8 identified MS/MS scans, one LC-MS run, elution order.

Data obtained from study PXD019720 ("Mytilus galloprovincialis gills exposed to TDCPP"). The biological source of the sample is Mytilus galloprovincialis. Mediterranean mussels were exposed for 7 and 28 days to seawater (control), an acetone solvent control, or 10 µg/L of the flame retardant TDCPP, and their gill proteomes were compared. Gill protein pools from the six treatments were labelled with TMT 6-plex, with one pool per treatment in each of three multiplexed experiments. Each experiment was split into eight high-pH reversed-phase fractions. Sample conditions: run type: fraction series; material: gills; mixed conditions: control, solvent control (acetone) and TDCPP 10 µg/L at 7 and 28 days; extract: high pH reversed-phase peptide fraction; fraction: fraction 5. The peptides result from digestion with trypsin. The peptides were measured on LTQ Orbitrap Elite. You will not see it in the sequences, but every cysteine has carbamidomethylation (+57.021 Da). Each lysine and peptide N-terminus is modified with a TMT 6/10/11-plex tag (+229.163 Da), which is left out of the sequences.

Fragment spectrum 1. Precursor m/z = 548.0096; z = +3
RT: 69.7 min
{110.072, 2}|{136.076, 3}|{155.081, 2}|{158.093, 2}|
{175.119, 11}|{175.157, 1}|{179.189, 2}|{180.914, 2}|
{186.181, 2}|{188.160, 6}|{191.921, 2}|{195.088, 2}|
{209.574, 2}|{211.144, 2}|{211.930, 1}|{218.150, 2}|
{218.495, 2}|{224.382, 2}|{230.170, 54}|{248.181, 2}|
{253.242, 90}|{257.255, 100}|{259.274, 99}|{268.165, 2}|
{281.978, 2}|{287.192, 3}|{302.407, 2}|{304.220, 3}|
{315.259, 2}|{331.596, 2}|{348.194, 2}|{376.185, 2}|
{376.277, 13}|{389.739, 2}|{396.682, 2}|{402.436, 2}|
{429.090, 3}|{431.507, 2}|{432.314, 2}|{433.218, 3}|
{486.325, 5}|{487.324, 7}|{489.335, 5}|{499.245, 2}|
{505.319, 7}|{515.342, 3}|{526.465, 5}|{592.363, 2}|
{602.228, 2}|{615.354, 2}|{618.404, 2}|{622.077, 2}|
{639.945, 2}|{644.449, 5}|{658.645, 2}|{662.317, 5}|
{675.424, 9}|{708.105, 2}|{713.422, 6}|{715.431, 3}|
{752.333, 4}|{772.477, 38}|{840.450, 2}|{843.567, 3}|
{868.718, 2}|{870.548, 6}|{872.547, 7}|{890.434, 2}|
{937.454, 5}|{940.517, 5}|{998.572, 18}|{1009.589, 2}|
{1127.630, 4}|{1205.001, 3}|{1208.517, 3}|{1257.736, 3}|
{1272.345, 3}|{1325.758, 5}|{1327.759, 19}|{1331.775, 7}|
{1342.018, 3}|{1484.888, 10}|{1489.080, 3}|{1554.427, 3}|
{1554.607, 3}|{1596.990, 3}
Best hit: GKPEPGIEK
Reliability: 90%
Matched intensity: 23% | Cleavages seen: 7 of 8 | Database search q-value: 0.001 | Protein: Zonadhesin (MGAL_10B036615, A0A8B6D481) | Species: Mytilus galloprovincialis | Stretches of unproven order: P3-E4
Fragment assignments: 230.17 tag ion; 287.19 b(1)+; 376.28 y(1)+; 505.32 y(2)+; 618.40 y(3)+; 644.45 b(2)+; 675.42 y(4)+; 772.48 y(5)+; 870.55 b(4)+; 998.57 y(7)+

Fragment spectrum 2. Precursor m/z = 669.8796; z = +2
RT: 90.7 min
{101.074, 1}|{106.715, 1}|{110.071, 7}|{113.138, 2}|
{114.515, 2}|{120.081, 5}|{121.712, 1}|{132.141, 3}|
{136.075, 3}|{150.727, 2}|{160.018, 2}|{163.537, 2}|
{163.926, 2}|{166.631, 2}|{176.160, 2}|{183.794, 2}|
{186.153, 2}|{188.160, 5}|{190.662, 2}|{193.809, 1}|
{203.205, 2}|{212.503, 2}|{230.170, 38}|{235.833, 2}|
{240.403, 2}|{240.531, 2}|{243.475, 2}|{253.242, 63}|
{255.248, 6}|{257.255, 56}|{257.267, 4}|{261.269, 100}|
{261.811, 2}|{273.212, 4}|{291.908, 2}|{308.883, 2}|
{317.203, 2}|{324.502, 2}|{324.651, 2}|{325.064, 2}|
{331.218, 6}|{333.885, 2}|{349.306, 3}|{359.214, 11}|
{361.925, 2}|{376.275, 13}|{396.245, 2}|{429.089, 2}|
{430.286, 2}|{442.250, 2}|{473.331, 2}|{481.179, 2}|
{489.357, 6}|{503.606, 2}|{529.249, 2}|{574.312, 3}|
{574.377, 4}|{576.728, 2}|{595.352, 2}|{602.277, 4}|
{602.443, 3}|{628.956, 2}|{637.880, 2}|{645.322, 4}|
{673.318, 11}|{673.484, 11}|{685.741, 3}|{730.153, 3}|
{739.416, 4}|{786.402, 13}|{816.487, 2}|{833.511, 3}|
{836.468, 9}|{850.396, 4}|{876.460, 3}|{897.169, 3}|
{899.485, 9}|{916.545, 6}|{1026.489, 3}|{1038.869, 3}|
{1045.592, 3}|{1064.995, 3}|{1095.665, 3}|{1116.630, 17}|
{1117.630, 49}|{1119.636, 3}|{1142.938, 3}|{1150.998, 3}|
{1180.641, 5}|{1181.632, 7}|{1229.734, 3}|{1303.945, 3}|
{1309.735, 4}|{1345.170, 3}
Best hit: EM(+15.99)CALLK
Reliability: 90%
Matched intensity: 23% | Cleavages seen: 6 of 6 | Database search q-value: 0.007 | Stretches of unproven order: none
Fragment assignments: 230.17 tag ion; 331.22 a(1)+; 359.21 b(1)+; 376.28 y(1)+; 442.25 b(2)-CH4SO+; 489.36 y(2)+; 602.28 b(3)-CH4SO+; 602.44 y(3)+; 637.88 prec-CH4SO++; 673.32 b(4)-CH4SO+; 673.48 y(4)+; 786.40 b(5)-CH4SO+; 816.49 y(5)-NH3+; 833.51 y(5)+; 850.40 b(5)+; 899.49 b(6)-CH4SO+; 916.55 y(6)-CH4SO+

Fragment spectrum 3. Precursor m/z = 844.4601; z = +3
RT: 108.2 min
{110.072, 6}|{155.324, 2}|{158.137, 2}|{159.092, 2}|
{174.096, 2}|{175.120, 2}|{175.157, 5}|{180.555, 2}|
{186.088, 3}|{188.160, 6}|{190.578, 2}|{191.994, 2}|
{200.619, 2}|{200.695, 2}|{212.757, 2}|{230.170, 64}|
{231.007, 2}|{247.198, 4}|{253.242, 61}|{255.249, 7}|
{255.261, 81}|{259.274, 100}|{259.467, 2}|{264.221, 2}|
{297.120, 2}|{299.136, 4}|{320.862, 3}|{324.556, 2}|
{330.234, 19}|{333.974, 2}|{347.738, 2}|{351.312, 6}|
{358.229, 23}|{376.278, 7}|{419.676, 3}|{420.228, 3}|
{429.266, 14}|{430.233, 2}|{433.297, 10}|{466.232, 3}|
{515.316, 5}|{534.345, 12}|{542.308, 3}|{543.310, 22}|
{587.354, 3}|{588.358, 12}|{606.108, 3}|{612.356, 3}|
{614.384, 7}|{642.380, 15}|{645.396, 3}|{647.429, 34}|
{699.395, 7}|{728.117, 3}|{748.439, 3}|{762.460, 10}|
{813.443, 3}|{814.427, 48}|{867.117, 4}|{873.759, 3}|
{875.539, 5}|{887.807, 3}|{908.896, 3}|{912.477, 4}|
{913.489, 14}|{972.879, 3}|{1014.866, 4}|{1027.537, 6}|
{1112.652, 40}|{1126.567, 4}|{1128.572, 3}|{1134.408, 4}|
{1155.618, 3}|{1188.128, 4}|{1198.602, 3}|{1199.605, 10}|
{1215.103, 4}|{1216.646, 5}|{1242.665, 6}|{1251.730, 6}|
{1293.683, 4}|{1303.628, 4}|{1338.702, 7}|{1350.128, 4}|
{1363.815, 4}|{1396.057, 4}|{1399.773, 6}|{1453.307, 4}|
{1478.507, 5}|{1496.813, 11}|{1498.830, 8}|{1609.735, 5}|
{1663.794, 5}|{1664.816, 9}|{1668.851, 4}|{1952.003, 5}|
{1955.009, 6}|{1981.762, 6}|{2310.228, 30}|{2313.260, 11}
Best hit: QANVGDVNTARPGM(+15.99)LDLTGK
Reliability: 98%
Matched intensity: 39% | Cleavages seen: 15 of 19 | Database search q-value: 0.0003 | Stretches of unproven order: A10-M14
Fragment assignments: 230.17 tag ion; 330.23 a(1)+; 358.23 b(1)+; 376.28 y(1)+; 429.27 b(2)+; 433.30 y(2)+; 515.32 a(3)+; 534.35 y(3)+; 543.31 b(3)+; 614.38 a(4)+; 642.38 b(4)+; 647.43 y(4)+; 699.40 b(5)+; 762.46 y(5)+; 814.43 b(6)+; 875.54 y(6)+; 913.49 b(7)+; 1027.54 b(8)+; 1112.65 y(9)-CH4SO+; 1128.57 b(9)+; 1338.70 b(11)-NH3+

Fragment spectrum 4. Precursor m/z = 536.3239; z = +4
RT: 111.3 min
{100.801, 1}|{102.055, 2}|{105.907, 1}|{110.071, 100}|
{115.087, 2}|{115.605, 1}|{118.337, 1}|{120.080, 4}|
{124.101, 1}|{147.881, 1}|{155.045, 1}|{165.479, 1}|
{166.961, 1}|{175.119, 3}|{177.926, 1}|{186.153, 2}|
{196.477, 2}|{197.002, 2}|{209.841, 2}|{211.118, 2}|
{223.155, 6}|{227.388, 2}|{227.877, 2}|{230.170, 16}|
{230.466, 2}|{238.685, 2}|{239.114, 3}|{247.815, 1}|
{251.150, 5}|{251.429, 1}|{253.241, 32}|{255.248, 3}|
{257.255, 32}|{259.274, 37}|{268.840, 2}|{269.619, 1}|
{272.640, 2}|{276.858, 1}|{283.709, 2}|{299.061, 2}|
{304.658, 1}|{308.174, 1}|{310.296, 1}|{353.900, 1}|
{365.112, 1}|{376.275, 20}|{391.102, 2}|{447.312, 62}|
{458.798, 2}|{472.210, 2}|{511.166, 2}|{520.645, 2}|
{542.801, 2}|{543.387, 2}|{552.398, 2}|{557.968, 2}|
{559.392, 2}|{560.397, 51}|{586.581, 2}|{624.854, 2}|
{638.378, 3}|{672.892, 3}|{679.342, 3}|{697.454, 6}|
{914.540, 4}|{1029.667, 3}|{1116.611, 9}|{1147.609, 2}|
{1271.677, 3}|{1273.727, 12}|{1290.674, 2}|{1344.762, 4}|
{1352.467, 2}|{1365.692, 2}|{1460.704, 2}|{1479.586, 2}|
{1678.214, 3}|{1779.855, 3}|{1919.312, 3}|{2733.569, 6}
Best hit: KISEIEDATHLAK
Reliability: 99%
Matched intensity: 56% | Cleavages seen: 8 of 12 | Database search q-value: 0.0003 | Protein: Band 7 domain-containing protein (MGAL_10B043190, A0A8B6GGD0) | Species: Mytilus galloprovincialis | Stretches of unproven order: K1-E4, E6-D7
Fragment assignments: 102.06 Imm-E; 110.07 Imm-H; 211.12 int. TH-CO; 223.16 int. HL-CO; 230.17 tag ion; 239.11 int. TH; 251.15 int. HL; 376.28 y(1)+; 447.31 y(2)+; 458.80 b(4)++; 560.40 y(3)+; 672.89 b(8)++; 697.45 y(4)+; 1029.67 b(5)+; 1273.73 b(7)+

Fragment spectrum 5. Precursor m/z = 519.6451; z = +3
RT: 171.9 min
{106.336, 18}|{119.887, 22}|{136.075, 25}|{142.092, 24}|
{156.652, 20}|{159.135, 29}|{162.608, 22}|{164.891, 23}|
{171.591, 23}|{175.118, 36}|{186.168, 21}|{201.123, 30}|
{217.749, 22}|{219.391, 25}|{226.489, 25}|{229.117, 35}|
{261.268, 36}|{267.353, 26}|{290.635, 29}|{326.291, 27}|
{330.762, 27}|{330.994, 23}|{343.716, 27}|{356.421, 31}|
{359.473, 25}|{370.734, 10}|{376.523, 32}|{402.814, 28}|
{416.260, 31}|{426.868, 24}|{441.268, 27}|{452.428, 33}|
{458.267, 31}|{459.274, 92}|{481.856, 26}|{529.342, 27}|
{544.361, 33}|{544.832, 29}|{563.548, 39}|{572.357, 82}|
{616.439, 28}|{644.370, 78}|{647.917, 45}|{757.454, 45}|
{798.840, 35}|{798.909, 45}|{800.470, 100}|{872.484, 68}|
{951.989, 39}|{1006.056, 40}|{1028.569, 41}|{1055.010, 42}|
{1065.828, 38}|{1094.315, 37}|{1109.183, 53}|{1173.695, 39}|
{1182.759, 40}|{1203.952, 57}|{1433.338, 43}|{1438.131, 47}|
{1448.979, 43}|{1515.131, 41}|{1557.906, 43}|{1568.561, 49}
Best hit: QTLLDLDLIQR
Reliability: 99%
Matched intensity: 28% | Cleavages seen: 8 of 10 | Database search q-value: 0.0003 | Protein: Neurexin (MGAL_10B038868, A0A8B6DK71) | Species: Mytilus galloprovincialis | Stretches of unproven order: Q1-T2, I9-Q10
Fragment assignments: 175.12 y(1)+; 416.26 y(3)+; 441.27 b(2)-H2O+; 459.27 b(2)+; 529.34 y(4)+; 544.36 a(3)+; 572.36 b(3)+; 644.37 y(5)+; 757.45 y(6)+; 800.47 b(5)+; 872.48 y(7)+; 1028.57 b(7)+

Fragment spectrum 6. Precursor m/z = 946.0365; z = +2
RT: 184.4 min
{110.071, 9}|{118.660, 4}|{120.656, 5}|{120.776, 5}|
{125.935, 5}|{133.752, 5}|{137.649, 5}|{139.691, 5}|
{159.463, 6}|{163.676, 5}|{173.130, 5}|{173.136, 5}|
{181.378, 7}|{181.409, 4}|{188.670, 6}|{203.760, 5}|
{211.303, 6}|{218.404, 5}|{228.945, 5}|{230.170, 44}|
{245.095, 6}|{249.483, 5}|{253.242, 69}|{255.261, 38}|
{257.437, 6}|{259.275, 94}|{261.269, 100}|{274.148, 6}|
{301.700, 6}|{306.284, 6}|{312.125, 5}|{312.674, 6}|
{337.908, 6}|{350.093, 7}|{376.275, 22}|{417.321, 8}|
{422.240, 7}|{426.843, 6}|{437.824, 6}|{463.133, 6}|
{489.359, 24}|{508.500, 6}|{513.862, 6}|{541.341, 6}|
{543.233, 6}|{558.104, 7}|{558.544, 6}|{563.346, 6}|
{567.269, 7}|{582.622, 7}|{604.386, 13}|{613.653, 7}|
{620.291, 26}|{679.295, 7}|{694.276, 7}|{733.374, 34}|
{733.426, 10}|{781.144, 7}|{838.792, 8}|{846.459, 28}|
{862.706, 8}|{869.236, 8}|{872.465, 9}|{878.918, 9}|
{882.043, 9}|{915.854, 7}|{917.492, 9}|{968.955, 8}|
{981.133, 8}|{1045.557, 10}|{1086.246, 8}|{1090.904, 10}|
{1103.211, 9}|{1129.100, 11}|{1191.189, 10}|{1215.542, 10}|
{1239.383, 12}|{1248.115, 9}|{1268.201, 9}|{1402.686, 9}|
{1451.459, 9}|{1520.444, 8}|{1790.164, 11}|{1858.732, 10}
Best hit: CTELIAQLEDLK
Reliability: 99%
Matched intensity: 22% | Cleavages seen: 9 of 11 | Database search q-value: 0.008 | Protein: Uncharacterized protein (MGAL_10B079030, A0A8B6FLN9) | Species: Mytilus galloprovincialis | Stretches of unproven order: C1-E3
Fragment assignments: 230.17 tag ion; 376.28 y(1)+; 489.36 y(2)+; 604.39 y(3)+; 620.29 b(3)+; 733.37 b(4)+; 733.43 y(4)+; 846.46 b(5)+; 917.49 b(6)+; 1045.56 b(7)+

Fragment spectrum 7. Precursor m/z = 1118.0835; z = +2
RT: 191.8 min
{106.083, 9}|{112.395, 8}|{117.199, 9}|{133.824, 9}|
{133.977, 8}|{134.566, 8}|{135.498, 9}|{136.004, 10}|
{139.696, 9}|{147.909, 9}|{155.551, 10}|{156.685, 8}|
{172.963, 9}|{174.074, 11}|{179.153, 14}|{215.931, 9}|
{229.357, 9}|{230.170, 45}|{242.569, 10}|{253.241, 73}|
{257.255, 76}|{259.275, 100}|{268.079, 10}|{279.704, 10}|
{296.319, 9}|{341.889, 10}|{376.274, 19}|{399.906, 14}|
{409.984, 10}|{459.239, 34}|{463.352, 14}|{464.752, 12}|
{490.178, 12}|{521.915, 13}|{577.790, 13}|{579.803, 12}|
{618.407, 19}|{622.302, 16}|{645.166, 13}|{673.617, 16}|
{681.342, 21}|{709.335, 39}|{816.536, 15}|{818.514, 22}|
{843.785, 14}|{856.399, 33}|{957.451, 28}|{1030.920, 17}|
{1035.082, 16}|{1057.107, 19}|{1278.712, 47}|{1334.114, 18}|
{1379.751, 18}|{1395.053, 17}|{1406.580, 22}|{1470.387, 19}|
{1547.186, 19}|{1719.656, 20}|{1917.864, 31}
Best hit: NDYSFTPSEFLSLEK
Reliability: 99%
Matched intensity: 30% | Cleavages seen: 8 of 14 | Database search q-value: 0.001 | Protein: Endonuclease/exonuclease/phosphatase domain-containing protein (MGAL_10B017030, A0A8B6C964) | Species: Mytilus galloprovincialis | Stretches of unproven order: N1-D2, P7-F10, L11-S12, L13-E14
Fragment assignments: 230.17 tag ion; 376.27 y(1)+; 459.24 b(2)+; 618.41 y(3)+; 622.30 b(3)+; 681.34 a(4)+; 709.34 b(4)+; 818.51 y(5)+; 856.40 b(5)+; 957.45 b(6)+; 1278.71 y(9)+; 1379.75 y(10)+

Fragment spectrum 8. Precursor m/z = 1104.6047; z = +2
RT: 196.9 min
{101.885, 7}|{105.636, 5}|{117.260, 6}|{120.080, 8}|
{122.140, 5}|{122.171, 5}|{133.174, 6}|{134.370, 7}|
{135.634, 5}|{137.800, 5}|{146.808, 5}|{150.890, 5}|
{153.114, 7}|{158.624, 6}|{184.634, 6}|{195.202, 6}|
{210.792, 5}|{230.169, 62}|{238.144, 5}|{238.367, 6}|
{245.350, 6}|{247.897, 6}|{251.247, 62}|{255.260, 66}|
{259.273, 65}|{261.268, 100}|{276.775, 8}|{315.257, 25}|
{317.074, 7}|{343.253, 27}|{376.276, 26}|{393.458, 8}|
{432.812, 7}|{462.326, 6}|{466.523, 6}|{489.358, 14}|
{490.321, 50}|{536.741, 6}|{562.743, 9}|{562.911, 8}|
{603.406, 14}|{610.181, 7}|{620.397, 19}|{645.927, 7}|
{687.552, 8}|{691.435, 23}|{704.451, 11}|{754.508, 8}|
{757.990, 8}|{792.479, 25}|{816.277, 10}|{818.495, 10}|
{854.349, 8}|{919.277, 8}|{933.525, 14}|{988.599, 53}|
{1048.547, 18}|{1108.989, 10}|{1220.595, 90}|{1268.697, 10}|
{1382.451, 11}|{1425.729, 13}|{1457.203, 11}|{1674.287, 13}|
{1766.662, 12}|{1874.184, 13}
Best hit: LFLTNDDGDPVTAMIK
Reliability: 99%
Matched intensity: 44% | Cleavages seen: 13 of 15 | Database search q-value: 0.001 | Protein: Uncharacterized protein (MGAL_10B064317, A0A8B6C5X8) | Species: Mytilus galloprovincialis | Stretches of unproven order: G8-D9, P10-V11
Fragment assignments: 120.08 Imm-F; 230.17 tag ion; 315.26 a(1)+; 343.25 b(1)+; 376.28 y(1)+; 462.33 a(2)+; 489.36 y(2)+; 490.32 b(2)+; 603.41 b(3)+; 620.40 y(3)+; 691.44 y(4)+; 704.45 b(4)+; 792.48 y(5)+; 818.50 b(5)+; 933.53 b(6)+; 988.60 y(7)+; 1048.55 b(7)+; 1220.60 b(9)+